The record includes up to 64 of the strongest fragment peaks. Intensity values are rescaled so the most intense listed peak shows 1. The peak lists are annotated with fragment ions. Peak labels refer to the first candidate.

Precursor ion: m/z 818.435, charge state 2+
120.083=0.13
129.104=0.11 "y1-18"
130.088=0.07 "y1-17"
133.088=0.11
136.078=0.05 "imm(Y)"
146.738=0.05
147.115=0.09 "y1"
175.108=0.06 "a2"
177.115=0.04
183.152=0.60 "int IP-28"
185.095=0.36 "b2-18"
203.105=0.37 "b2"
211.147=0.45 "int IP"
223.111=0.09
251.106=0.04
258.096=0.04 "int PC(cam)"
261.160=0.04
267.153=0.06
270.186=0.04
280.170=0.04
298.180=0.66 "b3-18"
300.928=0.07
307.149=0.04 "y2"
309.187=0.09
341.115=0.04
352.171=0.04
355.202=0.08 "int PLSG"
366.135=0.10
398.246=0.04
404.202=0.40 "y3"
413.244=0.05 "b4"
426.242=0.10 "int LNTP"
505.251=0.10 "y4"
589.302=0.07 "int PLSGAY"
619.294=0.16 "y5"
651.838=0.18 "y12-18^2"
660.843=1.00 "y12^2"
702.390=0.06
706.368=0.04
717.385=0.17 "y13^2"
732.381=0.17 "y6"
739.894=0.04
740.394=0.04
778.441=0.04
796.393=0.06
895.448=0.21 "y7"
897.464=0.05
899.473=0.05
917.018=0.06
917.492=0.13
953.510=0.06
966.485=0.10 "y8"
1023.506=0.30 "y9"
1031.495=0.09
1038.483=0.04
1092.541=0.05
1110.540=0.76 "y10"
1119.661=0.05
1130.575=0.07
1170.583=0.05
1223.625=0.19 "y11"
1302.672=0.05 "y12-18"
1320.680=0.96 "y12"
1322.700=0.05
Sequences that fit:
1) TTIPLSGAYLNTPC(cam)K, probability 0.99
Modified residues: carbamidomethylation on C14
Molecular formula: C72H118N18O23S
Calculated monoisotopic mass: 1634.8338 Da
Intensity explained: 80%
Backbone bonds with an ion: 13 of 14
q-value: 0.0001
Neutral mass: 1634.855 Da

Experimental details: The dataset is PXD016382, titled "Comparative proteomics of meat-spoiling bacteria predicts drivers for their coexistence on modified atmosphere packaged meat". Sample conditions: material: bacterial cells; medium: meat simulation medium; time: exponential growth phase. Proteins were subjected to digestion with trypsin. Instrument = Q Exactive HF-X; fragmentation = HCD.